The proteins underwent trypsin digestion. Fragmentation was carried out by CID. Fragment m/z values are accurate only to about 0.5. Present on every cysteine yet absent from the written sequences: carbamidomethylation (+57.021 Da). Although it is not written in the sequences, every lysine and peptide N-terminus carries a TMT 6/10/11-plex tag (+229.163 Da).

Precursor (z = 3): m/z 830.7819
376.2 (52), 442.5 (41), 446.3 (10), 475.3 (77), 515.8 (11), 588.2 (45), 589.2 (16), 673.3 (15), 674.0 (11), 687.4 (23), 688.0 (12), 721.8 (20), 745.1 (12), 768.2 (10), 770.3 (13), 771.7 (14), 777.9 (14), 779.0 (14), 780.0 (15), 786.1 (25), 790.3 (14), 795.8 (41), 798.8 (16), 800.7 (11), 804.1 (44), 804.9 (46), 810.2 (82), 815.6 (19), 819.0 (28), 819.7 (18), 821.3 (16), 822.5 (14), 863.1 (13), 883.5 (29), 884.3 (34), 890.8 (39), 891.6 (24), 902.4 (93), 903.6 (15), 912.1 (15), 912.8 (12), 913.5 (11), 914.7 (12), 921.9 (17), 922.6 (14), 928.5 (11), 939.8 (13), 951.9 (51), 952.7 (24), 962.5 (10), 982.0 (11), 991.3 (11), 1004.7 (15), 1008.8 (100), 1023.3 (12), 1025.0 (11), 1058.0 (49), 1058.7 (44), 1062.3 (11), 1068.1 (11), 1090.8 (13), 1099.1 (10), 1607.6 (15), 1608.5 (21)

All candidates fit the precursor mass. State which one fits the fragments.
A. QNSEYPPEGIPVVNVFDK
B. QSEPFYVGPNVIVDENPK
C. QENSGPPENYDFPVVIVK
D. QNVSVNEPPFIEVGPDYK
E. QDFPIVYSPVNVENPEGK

It is C, QENSGPPENYDFPVVIVK.

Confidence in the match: 0.99
Identified fragments: 376.2 -> y1, 442.5 -> y6++, 475.3 -> y2, 515.8 -> y7++, 588.2 -> y3, 589.2 -> y3 13C, 673.3 -> b10++, 687.4 -> y4, 688.0 -> b4, 721.8 -> b11-H2O++, 745.1 -> b5, 804.1 -> b12++, 883.5 -> y6, 902.4 -> b14++ or y14++, 951.9 -> b15++, 1008.8 -> b16++, 1058.0 -> b17++, 1607.6 -> b12